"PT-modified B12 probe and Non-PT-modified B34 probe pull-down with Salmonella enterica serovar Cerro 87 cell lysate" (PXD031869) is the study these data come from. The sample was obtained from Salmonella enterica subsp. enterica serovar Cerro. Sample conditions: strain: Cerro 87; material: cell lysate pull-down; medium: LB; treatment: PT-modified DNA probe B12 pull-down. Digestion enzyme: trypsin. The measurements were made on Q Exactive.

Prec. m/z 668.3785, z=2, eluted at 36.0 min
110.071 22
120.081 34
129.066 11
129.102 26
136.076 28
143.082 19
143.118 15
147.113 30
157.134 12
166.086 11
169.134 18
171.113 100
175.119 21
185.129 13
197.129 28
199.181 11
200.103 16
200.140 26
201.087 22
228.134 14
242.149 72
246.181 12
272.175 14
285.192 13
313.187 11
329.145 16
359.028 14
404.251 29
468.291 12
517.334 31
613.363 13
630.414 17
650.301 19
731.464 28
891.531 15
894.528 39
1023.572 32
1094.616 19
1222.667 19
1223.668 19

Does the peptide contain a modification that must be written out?
No, none.

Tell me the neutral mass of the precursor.
By the relation M = (m/z − 1.00728) × 2, M is 1334.742 Da.

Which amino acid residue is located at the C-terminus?
The residue is lysine (K).

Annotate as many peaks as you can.
147.113 y1+ +K
246.181 y2+ +V
404.251 y4+ +GT
517.334 y5+ +L
630.414 y6+ +I
731.464 y7+ +T
894.528 y8+ +Y
1023.572 y9+ +E
1094.616 y10+ +A
1222.667 y12+ +GA
171.113 b2+ +IG
242.149 b3+ +A
313.187 b4+ +A
129.102 y1-H2O+
143.118 a2+
285.192 a4+
129.066 int(GA)
143.082 int(AA)
200.103 int(GAA)
201.087 int(AE)
329.145 int(GAAE)
136.076 imm Y
1223.668 y12+ M+1

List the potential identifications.
IGAAEYTILGTVK 0.99

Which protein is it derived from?
Isoleucine--tRNA ligase (ileS, Q8ZRZ0, Salmonella typhimurium), residues 285 to 297 (other genes whose proteins hold it: 2).